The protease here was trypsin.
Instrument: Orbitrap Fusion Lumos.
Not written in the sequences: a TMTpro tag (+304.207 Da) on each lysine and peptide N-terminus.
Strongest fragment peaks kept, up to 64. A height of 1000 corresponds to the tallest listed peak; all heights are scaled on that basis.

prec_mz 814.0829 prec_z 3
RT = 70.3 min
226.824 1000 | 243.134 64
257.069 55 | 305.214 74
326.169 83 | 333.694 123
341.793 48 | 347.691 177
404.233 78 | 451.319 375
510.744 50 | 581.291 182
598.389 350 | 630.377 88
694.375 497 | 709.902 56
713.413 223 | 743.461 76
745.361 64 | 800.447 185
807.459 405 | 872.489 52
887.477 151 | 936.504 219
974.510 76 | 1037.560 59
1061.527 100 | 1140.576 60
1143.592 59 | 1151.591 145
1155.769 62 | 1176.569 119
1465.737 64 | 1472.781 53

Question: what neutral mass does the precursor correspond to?
2439.227 Da, found by subtracting 1.00728 from the m/z and multiplying the difference by 3.

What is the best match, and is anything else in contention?
M(+15.99)EILETNIDSSSSDFK, 99%

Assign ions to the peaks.
243.134 EI internal
305.214 cleaved tag
451.319 y1
581.291 b2
598.389 y2
630.377 b3-CH4SO
694.375 b3
713.413 y3
743.461 b4-CH4SO
800.447 y4
807.459 b4
887.477 y5
936.504 b5
974.510 y6
1151.591 b7
1176.569 y8

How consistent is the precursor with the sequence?
Computed m/z 814.0851, giving -2.8 ppm error.